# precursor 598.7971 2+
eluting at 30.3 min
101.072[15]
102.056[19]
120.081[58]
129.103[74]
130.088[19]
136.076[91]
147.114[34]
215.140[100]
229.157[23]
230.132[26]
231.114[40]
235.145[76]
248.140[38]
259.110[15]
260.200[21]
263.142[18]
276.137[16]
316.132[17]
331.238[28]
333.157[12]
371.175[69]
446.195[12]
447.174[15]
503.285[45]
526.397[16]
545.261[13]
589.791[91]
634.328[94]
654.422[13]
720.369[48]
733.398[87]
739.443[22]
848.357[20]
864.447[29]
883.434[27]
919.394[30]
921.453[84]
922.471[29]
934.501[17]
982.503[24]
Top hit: QFGMVMGDALK
Probability correct: 0.99
Also possible: nothing close
Theoretical neutral mass: 1195.5730 Da; Precursor error: +5.6 ppm; Bond coverage: 8 of 10; Measured neutral mass: 1195.580 Da; Stretches of unproven order: Q1-F2, G7-D8
Identified fragments: 101.072 is a1, 120.081 is imm F, 129.103 is y1-H2O, 130.088 is y1-NH3, 147.114 is y1, 248.140 is a2, 259.110 is b2-NH3, 260.200 is y2, 276.137 is b2, 316.132 is b3-NH3, 331.238 is y3, 333.157 is b3, 446.195 is b4-H2O, 447.174 is b4-NH3, 503.285 is y5, 545.261 is b5-H2O, 589.791 is prec-H2O++, 634.328 is y6, 733.398 is y7, 848.357 is b8-H2O, 864.447 is y8, 919.394 is b9-H2O, 921.453 is y9

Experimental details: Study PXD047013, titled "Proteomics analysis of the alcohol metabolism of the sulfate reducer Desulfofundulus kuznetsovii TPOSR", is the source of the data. Taxon: Desulfofundulus sp. TPOSR. Sample details: strain: TPOSR (DSM 110707); genome: GCF_011393055.1; material: cells; treatment: methanol (20 mM) as electron donor; time: mid-exponential phase. Cleavage enzyme: trypsin. Fragment spectra were generated by HCD and measured on Orbitrap Exploris 480.